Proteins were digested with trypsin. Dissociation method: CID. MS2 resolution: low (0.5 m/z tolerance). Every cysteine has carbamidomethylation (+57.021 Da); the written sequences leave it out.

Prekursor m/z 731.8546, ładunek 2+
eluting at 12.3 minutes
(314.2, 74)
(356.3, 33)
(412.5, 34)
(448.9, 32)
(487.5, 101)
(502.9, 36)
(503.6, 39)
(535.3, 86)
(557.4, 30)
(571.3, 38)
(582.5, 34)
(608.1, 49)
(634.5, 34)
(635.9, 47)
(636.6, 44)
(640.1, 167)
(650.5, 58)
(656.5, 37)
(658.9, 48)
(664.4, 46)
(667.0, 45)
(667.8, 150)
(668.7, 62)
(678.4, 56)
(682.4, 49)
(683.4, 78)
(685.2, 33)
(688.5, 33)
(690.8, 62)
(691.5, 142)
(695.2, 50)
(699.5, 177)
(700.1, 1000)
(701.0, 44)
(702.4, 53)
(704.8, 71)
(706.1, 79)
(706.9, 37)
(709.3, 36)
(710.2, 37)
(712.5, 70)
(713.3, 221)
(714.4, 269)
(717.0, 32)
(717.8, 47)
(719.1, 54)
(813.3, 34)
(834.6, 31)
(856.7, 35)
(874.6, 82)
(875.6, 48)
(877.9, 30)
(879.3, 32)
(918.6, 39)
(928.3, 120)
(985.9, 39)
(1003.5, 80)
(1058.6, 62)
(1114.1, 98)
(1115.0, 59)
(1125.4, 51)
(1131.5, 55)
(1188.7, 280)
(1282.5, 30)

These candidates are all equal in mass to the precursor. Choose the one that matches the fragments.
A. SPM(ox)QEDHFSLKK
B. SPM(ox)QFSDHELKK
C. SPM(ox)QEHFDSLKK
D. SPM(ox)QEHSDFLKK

D fits best.

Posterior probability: 99%
Peak labels:
b3-18	314.2
y4	535.3
b5-18	571.3
y10^2+	640.1
y5	650.5
b6-17	709.3
b7	813.3
y7	874.6
y7 M+1	875.6
b8	928.3
y8	1003.5
y9	1131.5
b10	1188.7